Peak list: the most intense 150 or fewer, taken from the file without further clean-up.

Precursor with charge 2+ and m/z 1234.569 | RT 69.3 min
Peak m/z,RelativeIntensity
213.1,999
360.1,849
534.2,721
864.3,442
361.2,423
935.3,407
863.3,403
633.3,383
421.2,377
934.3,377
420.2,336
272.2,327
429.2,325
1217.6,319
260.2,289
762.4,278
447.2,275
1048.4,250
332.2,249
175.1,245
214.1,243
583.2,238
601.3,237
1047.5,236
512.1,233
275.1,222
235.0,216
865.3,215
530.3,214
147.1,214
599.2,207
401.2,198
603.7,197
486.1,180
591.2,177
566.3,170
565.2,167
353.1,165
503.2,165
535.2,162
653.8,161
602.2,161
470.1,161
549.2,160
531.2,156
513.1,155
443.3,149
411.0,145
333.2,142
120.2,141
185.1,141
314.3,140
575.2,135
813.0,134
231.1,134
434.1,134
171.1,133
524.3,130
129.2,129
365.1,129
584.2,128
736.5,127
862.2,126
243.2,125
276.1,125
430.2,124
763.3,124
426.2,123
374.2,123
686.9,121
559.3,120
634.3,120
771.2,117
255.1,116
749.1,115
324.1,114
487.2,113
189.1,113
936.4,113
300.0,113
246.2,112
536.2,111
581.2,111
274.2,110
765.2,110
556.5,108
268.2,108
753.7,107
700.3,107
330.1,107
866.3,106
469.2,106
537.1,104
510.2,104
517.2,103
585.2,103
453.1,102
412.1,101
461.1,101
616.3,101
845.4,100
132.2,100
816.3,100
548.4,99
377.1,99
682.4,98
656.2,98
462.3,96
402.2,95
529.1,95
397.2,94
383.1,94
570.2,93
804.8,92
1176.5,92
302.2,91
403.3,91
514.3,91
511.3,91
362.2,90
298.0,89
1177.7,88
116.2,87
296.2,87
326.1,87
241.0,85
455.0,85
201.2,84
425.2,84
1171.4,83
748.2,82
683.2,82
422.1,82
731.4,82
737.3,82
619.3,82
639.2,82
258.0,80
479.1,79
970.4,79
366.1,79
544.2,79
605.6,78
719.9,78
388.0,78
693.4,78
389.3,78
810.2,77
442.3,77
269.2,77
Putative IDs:
  STPDFSTAENNQELATEVNC[Carbamidomethyl]LK: 0.99
Modified residues: carbamidomethylation on C20 | Formula: C102H162N28O41S | Calculated mass: 2467.1173 Da | Bond coverage: 12 of 21 | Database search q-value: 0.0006 | Precursor neutral mass: 2467.123 Da
Matched peaks:
y1 147.1
b2-18 171.1
b2 189.1
y2 260.2
b4-18 383.1
b4 401.2
y3 420.2
y4-17 517.2
y4 534.2
y4 13C 535.2
y5-17 616.3
y5 633.3
y5 13C 634.3
y6 762.4
y6 13C 763.3
y7-18 845.4
y7 863.3
y8 934.3
y9 1047.5
y10 1176.5

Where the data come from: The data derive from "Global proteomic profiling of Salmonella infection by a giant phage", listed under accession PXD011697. Species sampled: Salmonella phage SPN3US. The sample: material: cells; medium: M9CA medium with glucose. Peptides were produced with trypsin as the protease. Instrument | Orbitrap Fusion Lumos. MS2 resolution: low (0.5 m/z tolerance).